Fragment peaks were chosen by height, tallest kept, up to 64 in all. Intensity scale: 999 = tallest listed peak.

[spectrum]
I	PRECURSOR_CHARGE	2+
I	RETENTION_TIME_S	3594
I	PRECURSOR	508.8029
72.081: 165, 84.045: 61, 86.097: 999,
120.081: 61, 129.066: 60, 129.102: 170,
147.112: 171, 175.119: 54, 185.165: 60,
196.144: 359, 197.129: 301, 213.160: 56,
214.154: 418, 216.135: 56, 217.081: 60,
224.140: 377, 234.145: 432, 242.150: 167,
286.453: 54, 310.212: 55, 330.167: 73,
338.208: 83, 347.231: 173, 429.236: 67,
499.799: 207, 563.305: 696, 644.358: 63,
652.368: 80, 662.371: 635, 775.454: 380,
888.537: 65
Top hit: QLIVSELSK [99%]
Formula: C45H81N11O15; Monoisotopic mass: 1015.5914 Da; Matched intensity: 86%; Bond coverage: 7 of 8; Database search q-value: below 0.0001
Peak assignments: 72.081 -> imm(V); 84.045 -> imm(E-H2O); 86.097 -> imm(L/I); 129.102 -> y1-H2O; 147.112 -> y1; 185.165 -> internal-IV-CO; 213.160 -> internal-IV; 214.154 -> a2; 216.135 -> y2-H2O; 217.081 -> internal-SE; 224.140 -> b2-H2O; 234.145 -> y2; 242.150 -> b2; 330.167 -> internal-SEL; 338.208 -> b3-NH3; 347.231 -> y3; 429.236 -> internal-IVSE; 499.799 -> p-H2O++; 563.305 -> y5; 644.358 -> y6-H2O; 652.368 -> b6-H2O; 662.371 -> y6; 775.454 -> y7; 888.537 -> y8

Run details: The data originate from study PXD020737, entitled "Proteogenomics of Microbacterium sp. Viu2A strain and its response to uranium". The sample was obtained from Microbacterium sp. The sample: strain: Viu2A. Proteolytic enzyme: trypsin. The spectra were recorded on Q Exactive HF.